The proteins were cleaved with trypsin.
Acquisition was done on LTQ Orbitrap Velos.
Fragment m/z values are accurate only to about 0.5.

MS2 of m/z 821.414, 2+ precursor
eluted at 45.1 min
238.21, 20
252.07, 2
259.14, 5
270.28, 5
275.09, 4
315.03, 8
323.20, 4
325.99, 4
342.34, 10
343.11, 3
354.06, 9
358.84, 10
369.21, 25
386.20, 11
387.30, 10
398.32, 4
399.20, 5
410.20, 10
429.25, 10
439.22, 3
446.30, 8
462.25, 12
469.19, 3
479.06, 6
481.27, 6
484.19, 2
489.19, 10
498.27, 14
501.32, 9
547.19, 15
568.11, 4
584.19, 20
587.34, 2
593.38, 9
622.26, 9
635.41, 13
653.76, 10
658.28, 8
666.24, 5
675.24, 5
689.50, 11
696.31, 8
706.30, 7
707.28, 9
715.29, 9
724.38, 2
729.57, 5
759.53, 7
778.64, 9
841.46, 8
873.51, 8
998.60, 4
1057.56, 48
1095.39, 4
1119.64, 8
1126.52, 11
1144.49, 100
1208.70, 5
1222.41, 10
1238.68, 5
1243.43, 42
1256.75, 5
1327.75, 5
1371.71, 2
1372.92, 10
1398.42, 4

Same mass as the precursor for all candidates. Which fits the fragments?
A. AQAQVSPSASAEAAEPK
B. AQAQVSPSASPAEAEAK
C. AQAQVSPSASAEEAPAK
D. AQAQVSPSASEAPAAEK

AQAQVSPSASAEEAPAK, candidate C.

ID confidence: 0.99
Matched peaks: y3 315.03, y4-NH3 369.21, y4 386.20, b4 399.20, b5-NH3 481.27, b5 498.27, b6-NH3 568.11, y13(2+) 622.26, y7 715.29, y9 873.51, b11 998.60, y11 1057.56, y12-H2O 1126.52, y12 1144.49, b13-H2O 1238.68, y13 1243.43, b14 1327.75, y14 1371.71